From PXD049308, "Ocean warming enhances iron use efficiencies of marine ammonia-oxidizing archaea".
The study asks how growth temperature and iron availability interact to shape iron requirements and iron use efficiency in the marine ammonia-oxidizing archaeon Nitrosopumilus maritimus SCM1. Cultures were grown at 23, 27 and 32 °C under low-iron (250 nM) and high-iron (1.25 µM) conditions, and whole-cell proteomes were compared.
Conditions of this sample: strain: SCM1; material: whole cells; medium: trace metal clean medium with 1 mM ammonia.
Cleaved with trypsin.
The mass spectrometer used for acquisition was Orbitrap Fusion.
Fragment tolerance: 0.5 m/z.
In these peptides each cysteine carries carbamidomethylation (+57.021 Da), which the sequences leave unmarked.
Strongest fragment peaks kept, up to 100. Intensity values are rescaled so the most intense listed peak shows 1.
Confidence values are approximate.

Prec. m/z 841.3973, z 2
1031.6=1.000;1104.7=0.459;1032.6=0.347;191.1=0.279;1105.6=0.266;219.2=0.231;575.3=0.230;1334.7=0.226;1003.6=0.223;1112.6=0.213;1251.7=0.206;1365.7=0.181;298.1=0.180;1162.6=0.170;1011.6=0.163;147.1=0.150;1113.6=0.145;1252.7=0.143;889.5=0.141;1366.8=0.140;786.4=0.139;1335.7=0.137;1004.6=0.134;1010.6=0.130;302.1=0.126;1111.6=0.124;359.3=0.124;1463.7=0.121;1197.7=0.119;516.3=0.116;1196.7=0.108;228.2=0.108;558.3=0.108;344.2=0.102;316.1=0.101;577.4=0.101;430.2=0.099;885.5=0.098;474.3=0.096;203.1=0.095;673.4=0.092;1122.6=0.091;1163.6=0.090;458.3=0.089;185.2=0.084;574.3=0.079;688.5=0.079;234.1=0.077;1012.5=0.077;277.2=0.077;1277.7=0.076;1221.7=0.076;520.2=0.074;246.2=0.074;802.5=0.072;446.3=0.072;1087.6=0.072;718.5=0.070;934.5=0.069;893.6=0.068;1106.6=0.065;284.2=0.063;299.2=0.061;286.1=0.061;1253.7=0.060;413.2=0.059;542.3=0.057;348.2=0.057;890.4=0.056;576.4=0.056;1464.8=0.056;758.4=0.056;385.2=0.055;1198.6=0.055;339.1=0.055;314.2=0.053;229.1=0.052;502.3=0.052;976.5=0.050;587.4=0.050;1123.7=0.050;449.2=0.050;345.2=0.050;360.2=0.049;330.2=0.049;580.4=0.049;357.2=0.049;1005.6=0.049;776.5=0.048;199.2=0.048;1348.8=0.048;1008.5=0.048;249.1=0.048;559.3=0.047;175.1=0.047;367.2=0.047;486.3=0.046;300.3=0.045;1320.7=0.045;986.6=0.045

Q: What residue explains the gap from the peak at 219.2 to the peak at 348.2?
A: A difference of 129.0 is observed; it matches glutamate (E), residue mass 129.0.

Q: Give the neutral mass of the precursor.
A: Take the m/z, subtract 1.00728, multiply what remains by 2, and you get 1680.780 Da.

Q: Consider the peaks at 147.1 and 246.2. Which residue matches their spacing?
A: Difference 99.1, in line with valine (V) (residue mass 99.1).

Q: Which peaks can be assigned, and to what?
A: 147.1 y1, 191.1 a2, 219.2 b2, 228.2 y2-H2O, 246.2 y2, 330.2 b3-H2O, 348.2 b3, 359.3 y3, 458.3 y4, 502.3 b5-H2O, 516.3 y9^2, 520.2 b5, 587.4 y5, 718.5 y6, 934.5 y8, 1031.6 y9, 1032.6 y9 iso1, 1162.6 y10, 1163.6 y10 iso1, 1277.7 y11, 1334.7 y12, 1335.7 y12 iso1, 1463.7 y13, 1464.8 y13 iso1

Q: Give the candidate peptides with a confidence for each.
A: AFEGDMPSEMEVLVK (prob. 99%)

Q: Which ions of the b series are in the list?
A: b2, b3 and b5.

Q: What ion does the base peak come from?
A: m/z 1031.6 corresponds to y9, i.e. the last 9 residues (PSEMEVLVK), charge 1+.

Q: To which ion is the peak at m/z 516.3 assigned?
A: m/z 516.3, ion y9^2, the last 9 residues (PSEMEVLVK), charge 2+.

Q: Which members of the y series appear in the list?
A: y1, y2, y3, y4, y5, y6, y8, y9, y10, y11, y12 and y13.